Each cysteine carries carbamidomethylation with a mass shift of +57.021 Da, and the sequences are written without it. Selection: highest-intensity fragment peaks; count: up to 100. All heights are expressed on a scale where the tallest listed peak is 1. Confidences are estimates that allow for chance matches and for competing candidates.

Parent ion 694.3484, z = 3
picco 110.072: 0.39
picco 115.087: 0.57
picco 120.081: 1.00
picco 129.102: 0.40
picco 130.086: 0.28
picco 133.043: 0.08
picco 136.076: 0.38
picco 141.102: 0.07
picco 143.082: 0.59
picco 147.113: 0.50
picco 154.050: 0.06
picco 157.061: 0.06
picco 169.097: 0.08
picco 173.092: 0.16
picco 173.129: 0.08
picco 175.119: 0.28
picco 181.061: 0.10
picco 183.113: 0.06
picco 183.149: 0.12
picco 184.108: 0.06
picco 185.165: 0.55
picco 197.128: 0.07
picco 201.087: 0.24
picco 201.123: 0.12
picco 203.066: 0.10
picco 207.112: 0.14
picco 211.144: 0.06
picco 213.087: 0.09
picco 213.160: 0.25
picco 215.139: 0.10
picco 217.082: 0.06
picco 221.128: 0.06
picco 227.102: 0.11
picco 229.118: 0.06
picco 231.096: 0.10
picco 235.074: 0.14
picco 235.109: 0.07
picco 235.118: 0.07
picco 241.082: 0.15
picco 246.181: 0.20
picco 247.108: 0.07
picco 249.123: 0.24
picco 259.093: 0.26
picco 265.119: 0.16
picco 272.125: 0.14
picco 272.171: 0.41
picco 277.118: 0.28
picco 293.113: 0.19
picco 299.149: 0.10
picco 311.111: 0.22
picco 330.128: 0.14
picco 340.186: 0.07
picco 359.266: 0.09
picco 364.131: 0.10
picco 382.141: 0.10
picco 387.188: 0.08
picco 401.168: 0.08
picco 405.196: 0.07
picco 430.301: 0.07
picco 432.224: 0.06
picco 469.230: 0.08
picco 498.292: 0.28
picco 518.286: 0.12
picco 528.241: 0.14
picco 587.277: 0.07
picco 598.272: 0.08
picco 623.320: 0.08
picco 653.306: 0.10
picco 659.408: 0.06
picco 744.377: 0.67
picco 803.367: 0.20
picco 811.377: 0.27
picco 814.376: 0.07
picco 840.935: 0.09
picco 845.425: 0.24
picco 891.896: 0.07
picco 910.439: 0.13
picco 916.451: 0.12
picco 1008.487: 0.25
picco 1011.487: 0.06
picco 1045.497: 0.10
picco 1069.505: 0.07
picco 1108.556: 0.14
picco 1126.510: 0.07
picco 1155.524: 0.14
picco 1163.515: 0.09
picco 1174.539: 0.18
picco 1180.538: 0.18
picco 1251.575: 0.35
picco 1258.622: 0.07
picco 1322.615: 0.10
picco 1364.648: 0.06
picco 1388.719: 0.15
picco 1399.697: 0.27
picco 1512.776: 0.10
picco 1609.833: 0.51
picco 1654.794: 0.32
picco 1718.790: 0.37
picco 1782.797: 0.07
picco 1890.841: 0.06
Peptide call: AAEEAPLGPHGNYDTQALVK, 99%
PTMs: none
Elemental formula: C91H141N25O31
Monoisotopic mass: 2080.0225 Da
Precursor error: +0.4 ppm
Matched intensity: 29%
Bond coverage: 13 of 19
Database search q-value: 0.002
Neutral mass: 2080.023 Da
Peptide ends: one end was not made by the enzyme
Order not fixed by the main ion series: G8-P9, G11-D14, T15-Q16
Fragment matches: 143.082 is b2+; 115.087 is a2+; 1609.833 is y15+; 147.113 is y1+; 129.102 is y1-H2O+; 110.072 is immonium H; 136.076 is immonium Y; 130.086 is y1-NH3+; 1399.697 is y13+; 246.181 is y2+; 330.128 is int AEE; 1108.556 is y10+; 272.125 is b3+; 1512.776 is y14+; 359.266 is y3+; 840.935 is y16++; 401.168 is b4+; 623.320 is y11++; 430.301 is y4+; 659.408 is y6+

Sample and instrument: The study's record names Spodoptera frugiperda and Trichoplusia ni. Experimental condition: strain: Sf21; material: cells; extract: tryptic peptides, high pH reversed-phase prefractionated; method: MaxQuant Andromeda peak list, HCD FTMS. The digestion used trypsin. Peaks come from MaxQuant's processed lists, in which most multiply charged fragments are given as 1+.